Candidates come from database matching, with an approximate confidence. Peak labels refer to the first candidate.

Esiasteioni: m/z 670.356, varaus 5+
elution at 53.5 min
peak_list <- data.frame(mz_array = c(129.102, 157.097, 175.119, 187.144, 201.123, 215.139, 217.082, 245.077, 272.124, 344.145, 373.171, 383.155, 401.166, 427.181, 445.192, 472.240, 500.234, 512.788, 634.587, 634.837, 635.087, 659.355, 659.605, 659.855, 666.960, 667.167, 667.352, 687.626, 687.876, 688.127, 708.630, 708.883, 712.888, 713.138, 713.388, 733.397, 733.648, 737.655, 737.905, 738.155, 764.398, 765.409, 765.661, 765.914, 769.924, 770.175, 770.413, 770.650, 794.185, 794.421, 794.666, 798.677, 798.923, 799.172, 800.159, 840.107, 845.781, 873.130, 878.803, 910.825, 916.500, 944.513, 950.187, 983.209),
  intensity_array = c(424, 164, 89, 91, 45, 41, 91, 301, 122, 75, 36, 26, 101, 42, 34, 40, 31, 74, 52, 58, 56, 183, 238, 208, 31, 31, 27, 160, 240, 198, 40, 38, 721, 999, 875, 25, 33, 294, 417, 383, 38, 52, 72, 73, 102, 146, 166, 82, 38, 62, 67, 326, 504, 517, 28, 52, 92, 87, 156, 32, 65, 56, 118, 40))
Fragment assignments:
ion	m/z
y1	175.119
y8^2+	512.788
y21^3+	845.781
y22^3+	878.803
y23^3+	916.500
y24^3+	950.187
y25^3+	983.209
b2	157.097
b3	272.124
b4	401.166
b5	500.234
b4-18	383.155
a2	129.102
a4	373.171
a5	472.240
Shortlist: {"GVDEVTIVNILTNRSNAQRQDIAFAYQRR": "90%"}
Mods: none
Molecular formula: C143H235N47O46
Protein: Annexin A2 (ANXA2, P07355)
Neutral mass: 3346.744 Da

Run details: In terms of species, the sample is from Homo sapiens. Protein cleavage by trypsin. The fragmentation method was HCD.